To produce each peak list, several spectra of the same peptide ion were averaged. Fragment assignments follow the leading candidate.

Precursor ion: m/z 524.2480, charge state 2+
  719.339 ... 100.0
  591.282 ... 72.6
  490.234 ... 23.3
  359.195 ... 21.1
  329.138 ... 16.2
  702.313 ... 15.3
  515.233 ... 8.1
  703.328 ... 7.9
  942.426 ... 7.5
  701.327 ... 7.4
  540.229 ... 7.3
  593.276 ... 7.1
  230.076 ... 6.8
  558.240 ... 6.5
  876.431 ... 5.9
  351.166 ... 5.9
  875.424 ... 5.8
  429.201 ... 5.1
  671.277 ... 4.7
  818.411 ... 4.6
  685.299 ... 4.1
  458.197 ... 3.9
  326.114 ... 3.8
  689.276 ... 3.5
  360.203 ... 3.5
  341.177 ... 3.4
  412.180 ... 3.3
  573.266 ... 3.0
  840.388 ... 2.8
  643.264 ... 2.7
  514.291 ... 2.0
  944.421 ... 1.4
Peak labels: 359.195 -> y3, 490.234 -> y4, 591.282 -> y5, 719.339 -> y6, 818.411 -> y7, 875.424 -> y8, 230.076 -> b3, 329.138 -> b4, 558.240 -> b6, 689.276 -> b7, 573.266 -> y5-H2O, 701.327 -> y6-H2O, 702.313 -> y6-NH3, 351.166 -> y6-H2O 2+, 429.201 -> y8-H2O 2+, 540.229 -> b6-H2O, 671.277 -> b7-H2O, 515.233 -> precursor-H2O 2+, 458.197 -> internal-QTMP, 360.203 -> y3 isotope, 703.328 -> y6-NH3 isotope, 876.431 -> y8 isotope
Interpretation: DGGVQTMPSR (confidence 0.99)
Chemical formula: C41H70N14O16S
Share of listed intensity explained: 90%
Cleavages seen: 6 of 9
Stretches of unproven order: D1-G2, P8-R10

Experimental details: Sample from Zea mays. Peptide fragmentation: CID.